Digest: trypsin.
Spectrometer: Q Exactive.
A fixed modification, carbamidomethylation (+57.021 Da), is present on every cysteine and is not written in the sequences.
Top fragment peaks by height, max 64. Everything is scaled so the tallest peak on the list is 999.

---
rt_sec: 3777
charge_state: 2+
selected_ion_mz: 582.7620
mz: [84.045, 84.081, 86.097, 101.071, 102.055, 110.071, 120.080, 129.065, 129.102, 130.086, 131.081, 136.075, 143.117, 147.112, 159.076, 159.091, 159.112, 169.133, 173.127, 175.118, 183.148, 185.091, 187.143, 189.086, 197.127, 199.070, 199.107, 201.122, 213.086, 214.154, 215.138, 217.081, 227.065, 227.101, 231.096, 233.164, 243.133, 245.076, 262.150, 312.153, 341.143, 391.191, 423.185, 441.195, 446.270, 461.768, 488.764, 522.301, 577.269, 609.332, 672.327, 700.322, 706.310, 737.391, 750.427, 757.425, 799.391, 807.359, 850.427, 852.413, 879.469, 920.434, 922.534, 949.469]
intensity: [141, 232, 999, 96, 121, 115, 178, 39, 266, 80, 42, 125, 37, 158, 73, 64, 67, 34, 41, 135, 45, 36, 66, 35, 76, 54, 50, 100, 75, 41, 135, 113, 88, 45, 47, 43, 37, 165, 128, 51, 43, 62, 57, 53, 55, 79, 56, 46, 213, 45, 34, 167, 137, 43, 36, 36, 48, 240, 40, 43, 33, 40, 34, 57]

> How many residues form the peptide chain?
Its length is 9 residues.

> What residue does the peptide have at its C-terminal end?
R (arginine).

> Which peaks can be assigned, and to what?
y_1 +R = 175.118, y_2 +S = 262.150, y_3 +E = 391.191, y_4 +W = 577.269, y_5 +E = 706.310, y_6 +T = 807.359, y_7 +I = 920.434, b_2 +ED = 245.076, b_2-H2O = 227.065, b_4-H2O = 441.195, a_1 = 102.055, a_2 = 217.081, int(IT-CO) = 187.143, int(IT-H2O) = 197.127, int(TE-H2O) = 213.086, int(IT) = 215.138, int(TE) = 231.096, E-H2O immonium = 84.045, L/I immonium = 86.097, W immonium = 159.091

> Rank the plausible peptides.
EDITEWESR (confidence 0.99)

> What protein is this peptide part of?
Sorting nexin-2 (SNX1, A0A671UAB7), residues 493 to 501.